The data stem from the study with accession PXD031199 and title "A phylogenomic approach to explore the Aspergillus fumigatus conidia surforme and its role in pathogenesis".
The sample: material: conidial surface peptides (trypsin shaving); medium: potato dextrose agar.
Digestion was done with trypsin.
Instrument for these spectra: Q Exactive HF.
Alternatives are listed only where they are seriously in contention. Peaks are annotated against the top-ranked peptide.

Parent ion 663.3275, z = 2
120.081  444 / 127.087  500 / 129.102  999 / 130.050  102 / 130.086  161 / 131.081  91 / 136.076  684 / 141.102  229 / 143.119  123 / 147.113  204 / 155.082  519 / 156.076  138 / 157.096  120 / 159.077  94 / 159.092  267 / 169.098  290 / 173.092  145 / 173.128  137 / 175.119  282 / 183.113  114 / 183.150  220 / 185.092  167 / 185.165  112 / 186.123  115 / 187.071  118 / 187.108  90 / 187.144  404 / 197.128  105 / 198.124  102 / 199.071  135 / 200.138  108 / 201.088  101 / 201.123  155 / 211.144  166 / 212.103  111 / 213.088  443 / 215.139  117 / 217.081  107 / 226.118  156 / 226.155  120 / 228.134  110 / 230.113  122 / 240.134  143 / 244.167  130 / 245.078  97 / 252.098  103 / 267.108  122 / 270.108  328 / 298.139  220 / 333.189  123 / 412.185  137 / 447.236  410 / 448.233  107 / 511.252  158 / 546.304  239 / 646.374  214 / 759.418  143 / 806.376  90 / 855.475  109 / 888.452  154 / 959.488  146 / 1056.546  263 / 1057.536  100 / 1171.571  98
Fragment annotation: y1 (147.113); y2 (333.189); y4 (447.236); y5 (546.304); y7 (759.418); y8 (888.452); y9 (959.488); y10 (1056.546); y11 (1171.571); b2 (155.082); b3 (270.108); y1-H2O (129.102); y1-NH3 (130.086); b3-H2O (252.098); a2 (127.087); internal PAE (298.139); internal PAEN (412.185); internal PAENV (511.252); immonium W (159.092)
Proposed sequence: GPDPAENVVGGWK (almost certain, 99%)
Chemical formula: C59H88N16O19; Monoisotopic mass: 1324.6412 Da; Precursor error: -0.5 ppm; Explained intensity: 41%; Neutral mass: 1324.640 Da; Termini: one end was not made by the enzyme